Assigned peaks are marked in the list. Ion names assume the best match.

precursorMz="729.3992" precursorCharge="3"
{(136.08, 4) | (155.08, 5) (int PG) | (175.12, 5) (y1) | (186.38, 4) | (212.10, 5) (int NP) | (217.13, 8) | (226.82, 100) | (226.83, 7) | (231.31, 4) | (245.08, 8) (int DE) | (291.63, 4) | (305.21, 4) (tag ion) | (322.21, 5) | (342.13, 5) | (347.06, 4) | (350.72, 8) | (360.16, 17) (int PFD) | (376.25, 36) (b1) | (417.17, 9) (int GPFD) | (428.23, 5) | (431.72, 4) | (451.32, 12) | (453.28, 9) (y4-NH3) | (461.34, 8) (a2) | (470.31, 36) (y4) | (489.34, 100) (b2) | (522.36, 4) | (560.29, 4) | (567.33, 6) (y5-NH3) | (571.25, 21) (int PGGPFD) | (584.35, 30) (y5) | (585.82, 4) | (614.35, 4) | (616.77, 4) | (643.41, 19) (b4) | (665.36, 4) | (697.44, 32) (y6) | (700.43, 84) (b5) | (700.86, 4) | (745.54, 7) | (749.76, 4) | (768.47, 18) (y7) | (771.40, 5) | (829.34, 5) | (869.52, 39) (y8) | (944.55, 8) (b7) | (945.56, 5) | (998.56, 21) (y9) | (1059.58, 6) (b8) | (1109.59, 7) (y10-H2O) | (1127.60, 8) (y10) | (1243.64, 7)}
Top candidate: [+304.2071]-ALPGGPFDEETALNPVVR (99%)
Elemental formula: C92[13C]7H157N23[15N]2O30
Monoisotopic mass: 2185.1704 Da
Precursor error: +2.5 ppm
Share of listed intensity explained: 70%
Cleavages seen: 13 of 17
From protein: Oligopeptide ABC transporter, permease protein (oppB, Q6MJQ9)
Protein's organism: Bdellovibrio bacteriovorus
Order not shown by the fragments: P3-G4, P6-F7, P15-V17

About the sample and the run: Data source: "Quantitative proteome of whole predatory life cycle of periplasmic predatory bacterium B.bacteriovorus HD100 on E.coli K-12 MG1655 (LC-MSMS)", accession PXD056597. Biological source: Bdellovibrio bacteriovorus HD100. Recorded for this sample: strain: HD100 and K-12 MG1655; material: cell pellet; genotype: wild type; medium: Ca/HEPES buffer. Proteins were cut into peptides with trypsin. The measurements were made on Orbitrap Fusion Lumos.